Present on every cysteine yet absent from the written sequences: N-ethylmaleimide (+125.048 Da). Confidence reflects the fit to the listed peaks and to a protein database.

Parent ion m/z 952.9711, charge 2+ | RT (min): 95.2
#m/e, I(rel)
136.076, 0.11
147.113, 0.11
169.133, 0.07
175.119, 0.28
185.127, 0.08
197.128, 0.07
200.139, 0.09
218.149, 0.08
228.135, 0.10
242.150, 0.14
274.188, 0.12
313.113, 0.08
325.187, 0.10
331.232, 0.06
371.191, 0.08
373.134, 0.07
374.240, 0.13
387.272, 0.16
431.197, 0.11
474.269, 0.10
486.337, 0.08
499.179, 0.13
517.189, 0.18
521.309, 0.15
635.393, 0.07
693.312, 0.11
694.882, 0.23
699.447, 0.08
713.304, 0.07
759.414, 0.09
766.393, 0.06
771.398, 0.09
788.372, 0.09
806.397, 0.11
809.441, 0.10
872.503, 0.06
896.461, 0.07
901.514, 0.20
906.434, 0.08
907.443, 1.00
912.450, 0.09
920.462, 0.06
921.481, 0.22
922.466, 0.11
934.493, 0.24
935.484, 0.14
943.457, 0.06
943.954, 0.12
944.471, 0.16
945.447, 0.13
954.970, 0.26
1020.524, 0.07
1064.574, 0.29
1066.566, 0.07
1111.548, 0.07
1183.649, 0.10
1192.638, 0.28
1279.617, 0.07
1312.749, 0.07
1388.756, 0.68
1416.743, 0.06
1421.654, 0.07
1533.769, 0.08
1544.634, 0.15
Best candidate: AADDGSPVQYSDNVVLVR (confidence 0.99)
PTMs: none
Molecular formula: C81H129N23O30
From protein: Ethanolamine kinase (eas, P54352)
Protein's organism: Drosophila melanogaster
Neutral mass: 1903.928 Da
Order not fixed by the main ion series: A1-D4, G5-S6, P7-V8, S11-D12, N13-V14
Annotated peaks:
136.076 → Imm-Y
175.119 → y1
274.188 → y2
325.187 → int PVQ
373.134 → b4
387.272 → y3
486.337 → y4
499.179 → b6-H2O
517.189 → b6
694.882 → y12^2
699.447 → y6
713.304 → b8
901.514 → y8
1064.574 → y9
1192.638 → y10
1388.756 → y12

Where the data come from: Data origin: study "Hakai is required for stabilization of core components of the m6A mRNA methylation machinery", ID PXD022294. This sample is of Drosophila melanogaster origin. The digest was prepared with trypsin. Acquisition: HCD on Q Exactive Plus.